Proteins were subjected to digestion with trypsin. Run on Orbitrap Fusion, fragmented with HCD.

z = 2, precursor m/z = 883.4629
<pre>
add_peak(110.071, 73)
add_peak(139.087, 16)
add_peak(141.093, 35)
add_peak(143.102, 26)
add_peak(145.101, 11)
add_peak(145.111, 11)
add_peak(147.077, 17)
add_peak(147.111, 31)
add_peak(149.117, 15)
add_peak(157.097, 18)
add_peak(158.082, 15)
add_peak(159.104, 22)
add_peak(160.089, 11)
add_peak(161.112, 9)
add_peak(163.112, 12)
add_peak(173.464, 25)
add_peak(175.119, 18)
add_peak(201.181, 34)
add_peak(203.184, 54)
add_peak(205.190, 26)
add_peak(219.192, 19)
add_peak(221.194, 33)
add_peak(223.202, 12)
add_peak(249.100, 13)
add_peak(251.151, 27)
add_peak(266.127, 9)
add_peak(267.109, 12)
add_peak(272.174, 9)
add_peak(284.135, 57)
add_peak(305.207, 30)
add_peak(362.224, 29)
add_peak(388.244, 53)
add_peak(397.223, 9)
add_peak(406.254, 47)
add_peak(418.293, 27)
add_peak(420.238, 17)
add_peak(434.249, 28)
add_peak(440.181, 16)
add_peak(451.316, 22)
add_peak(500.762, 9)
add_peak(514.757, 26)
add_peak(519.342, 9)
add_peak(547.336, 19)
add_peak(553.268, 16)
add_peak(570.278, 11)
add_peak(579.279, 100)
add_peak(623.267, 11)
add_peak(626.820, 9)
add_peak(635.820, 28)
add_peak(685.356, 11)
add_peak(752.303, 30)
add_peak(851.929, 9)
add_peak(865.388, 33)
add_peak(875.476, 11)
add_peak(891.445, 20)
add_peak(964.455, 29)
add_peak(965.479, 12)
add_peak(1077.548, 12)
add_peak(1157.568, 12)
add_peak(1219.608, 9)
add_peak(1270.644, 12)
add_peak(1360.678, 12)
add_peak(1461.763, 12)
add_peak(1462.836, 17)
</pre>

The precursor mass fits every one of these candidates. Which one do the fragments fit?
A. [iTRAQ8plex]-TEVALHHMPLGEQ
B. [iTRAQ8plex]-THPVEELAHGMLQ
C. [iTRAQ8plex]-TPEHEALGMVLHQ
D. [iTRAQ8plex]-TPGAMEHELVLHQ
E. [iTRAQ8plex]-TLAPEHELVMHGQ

The answer is D.

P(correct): 99%
Peak labels: 110.071: imm H | 147.077: y1 | 266.127: y2-H2O | 267.109: y2-NH3 | 284.135: y2 | 397.223: y3 | 406.254: b1 | 514.757: b7++ | 570.278: b8-H2O++ | 579.279: b8++ | 626.820: b9-H2O++ | 635.820: b9++ | 685.356: b10++ | 875.476: y7 | 891.445: b6 | 1157.568: b8 | 1270.644: b9 | 1360.678: y12